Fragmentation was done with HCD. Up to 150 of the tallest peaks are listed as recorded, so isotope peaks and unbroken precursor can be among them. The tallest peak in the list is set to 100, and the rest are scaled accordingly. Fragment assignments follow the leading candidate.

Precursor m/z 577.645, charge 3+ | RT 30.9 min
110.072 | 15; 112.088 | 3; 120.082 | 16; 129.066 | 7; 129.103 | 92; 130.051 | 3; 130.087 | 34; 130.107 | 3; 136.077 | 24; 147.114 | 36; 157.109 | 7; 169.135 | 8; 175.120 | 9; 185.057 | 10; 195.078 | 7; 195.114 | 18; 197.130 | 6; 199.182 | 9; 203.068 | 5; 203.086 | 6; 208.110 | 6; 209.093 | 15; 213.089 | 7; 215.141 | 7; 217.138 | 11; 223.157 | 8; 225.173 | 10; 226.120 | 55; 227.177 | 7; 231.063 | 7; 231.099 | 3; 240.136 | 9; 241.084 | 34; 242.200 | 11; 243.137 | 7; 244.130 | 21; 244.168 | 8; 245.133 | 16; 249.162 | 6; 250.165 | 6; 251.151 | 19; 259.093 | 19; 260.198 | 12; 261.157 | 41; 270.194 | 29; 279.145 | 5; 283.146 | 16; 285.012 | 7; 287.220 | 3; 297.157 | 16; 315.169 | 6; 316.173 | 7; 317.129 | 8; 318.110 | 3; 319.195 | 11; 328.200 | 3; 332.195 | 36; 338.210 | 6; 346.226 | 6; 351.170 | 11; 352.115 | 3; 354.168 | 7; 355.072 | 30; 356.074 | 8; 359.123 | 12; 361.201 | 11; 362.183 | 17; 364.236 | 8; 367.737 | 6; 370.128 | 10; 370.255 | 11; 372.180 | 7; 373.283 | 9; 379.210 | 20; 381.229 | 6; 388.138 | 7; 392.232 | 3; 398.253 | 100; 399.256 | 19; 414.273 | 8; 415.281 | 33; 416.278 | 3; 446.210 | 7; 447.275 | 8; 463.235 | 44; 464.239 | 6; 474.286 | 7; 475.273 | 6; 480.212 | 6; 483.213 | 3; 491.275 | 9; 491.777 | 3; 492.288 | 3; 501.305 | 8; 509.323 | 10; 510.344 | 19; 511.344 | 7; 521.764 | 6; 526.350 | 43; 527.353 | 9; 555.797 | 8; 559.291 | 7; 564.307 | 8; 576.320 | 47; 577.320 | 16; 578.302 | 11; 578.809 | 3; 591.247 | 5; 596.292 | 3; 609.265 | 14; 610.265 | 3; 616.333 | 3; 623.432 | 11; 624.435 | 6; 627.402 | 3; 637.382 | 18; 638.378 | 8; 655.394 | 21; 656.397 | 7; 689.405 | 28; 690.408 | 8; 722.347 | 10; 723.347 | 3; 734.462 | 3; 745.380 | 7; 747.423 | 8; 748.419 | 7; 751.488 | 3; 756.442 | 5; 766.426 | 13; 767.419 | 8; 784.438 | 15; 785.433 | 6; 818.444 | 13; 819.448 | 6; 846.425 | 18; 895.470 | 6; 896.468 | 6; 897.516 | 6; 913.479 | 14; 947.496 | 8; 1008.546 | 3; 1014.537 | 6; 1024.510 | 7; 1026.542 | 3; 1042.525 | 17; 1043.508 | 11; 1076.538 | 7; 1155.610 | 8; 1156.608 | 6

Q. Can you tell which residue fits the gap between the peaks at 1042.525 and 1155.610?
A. Measured gap 113.085 versus residue mass 113.084: a match to leucine or isoleucine (L/I).

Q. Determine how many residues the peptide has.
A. The peptide has 14 residues.

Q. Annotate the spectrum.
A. 147.114 y1 +K, 261.157 y2 +N, 332.195 y3 +A, 463.235 y4 +M, 689.405 y6 +IL, 818.444 y7 +E, 947.496 y8 +E, 1076.538 y9 +E, 270.194 b2 +RI, 398.253 b3 +Q, 526.350 b4 +K, 655.394 b5 +E, 328.200 b5^2, 784.438 b6 +E, 913.479 b7 +E, 1042.525 b8 +E, 521.764 b8^2, 1155.610 b9 +I, 129.103 y1-H2O, 130.087 y1-NH3, 244.130 y2-NH3, 315.169 y3-NH3, 446.210 y4-NH3, 559.291 y5-NH3, 381.229 b3-NH3, 509.323 b4-NH3, 637.382 b5-H2O, 319.195 b5-H2O^2, 766.426 b6-H2O, 895.470 b7-H2O, 1024.510 b8-H2O, 242.200 a2, 370.255 a3, 627.402 a5, 756.442 a6, 199.182 int. IL-CO, 203.086 int. MA, 215.141 int. EI-CO, 217.138 int. LM-CO, 227.177 int. IL, 231.099 int. EE-CO, 241.084 int. EE-H2O, 243.137 int. EI, 245.133 int. LM, 259.093 int. EE, 316.173 int. LMA, 317.129 int. MAN, 354.168 int. EEI-H2O, 370.128 int. EEE-H2O, 372.180 int. EEI, 388.138 int. EEE, 112.088 immonium R-NH3, 130.107 y1-H2O 13C, 399.256 b3 13C, 464.239 y4 13C, 527.353 b4 13C, 656.397 b5 13C, 690.408 y6 13C, 819.448 y7 13C, 896.468 b7-H2O 13C, 1156.608 b9 13C

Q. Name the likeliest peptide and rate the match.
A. {"RIQKEEEEILMANK": "near certain, 99%"}

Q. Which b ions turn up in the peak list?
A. b2, b3, b4, b5, b6, b7, b8 and b9.

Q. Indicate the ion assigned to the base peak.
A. m/z 398.253: b3, the first 3 residues (RIQ), charge 1+.